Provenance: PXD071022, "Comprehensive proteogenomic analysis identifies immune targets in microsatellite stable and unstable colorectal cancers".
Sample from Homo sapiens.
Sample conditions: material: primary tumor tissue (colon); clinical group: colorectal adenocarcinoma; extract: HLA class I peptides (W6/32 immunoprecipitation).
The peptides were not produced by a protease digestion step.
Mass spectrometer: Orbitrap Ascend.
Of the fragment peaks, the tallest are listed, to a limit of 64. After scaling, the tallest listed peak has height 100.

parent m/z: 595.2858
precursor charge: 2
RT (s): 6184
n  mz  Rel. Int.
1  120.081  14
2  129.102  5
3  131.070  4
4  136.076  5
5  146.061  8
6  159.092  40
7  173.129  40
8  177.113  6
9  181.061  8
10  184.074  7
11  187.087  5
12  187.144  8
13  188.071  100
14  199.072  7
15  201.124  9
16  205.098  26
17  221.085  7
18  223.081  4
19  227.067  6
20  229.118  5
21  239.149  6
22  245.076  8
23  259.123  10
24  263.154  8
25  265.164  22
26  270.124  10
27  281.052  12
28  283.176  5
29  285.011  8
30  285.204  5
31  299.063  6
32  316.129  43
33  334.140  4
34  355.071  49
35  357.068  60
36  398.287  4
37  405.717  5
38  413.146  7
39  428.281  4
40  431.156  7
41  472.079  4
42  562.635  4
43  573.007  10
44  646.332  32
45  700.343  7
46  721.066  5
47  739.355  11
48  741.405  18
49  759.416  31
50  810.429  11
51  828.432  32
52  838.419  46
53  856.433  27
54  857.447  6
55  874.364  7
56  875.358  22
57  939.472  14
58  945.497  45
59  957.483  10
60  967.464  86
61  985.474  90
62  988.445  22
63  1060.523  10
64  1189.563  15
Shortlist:
- EDWIRGVEW (confidence 99%)
PTMs: none
Formula: C55H76N14O16
Theoretical neutral mass: 1188.5564 Da
Mass error: +0.6 ppm
Share of listed intensity explained: 54%
Backbone bonds with an ion: 7 of 8
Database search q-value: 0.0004
Neutral mass: 1188.557 Da
Order not shown by the fragments: G6-V7
Identified fragments: [(159.092, "Imm-W"), (187.087, "y(1)-H2O"), (201.124, "int(VE-CO)"), (205.098, "y(1)"), (227.067, "b(2)-H2O"), (229.118, "int(VE)"), (245.076, "b(2)"), (316.129, "y(2)-H2O"), (334.140, "y(2)"), (413.146, "b(3)-H2O"), (431.156, "b(3)"), (646.332, "y(5)"), (700.343, "b(5)"), (739.355, "b(6)-H2O"), (741.405, "y(6)-H2O"), (759.416, "y(6)"), (828.432, "a(7)"), (838.419, "b(7)-H2O"), (856.433, "b(7)"), (945.497, "y(7)"), (957.483, "a(8)"), (967.464, "b(8)-H2O"), (985.474, "b(8)"), (1060.523, "y(8)"), (1189.563, "parent")]